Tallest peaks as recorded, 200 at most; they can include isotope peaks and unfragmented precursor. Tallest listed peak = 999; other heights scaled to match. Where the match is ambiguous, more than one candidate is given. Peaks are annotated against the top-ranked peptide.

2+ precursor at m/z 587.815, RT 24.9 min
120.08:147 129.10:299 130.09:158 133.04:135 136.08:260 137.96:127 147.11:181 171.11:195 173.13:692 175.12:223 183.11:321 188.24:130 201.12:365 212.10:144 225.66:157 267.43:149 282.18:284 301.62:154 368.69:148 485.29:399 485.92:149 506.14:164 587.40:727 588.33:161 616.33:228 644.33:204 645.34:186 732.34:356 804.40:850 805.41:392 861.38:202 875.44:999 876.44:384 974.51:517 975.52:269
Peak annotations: 175.12 is y1 +R | 485.29 is y5 | 616.33 is y6 +M | 804.40 is y8 +ST | 875.44 is y9 +A | 974.51 is y10 +V | 201.12 is b2 +VT | 183.11 is b2-H2O | 282.18 is b3-H2O | 173.13 is a2 | 171.11 is internal-VA | 212.10 is internal-GPG | 975.52 is y10 iso1
Assignment: VTVASTMGPGVR
Chance of being right: 99%
Modified residues: none; Bond coverage: 6 of 11; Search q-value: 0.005; Termini: one end was not made by the enzyme; Order taken from the database: V1-T2, S5-T6, G8-V11

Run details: The protein sample was treated with trypsin for digestion. Spectra were recorded on Q Exactive HF using HCD fragmentation.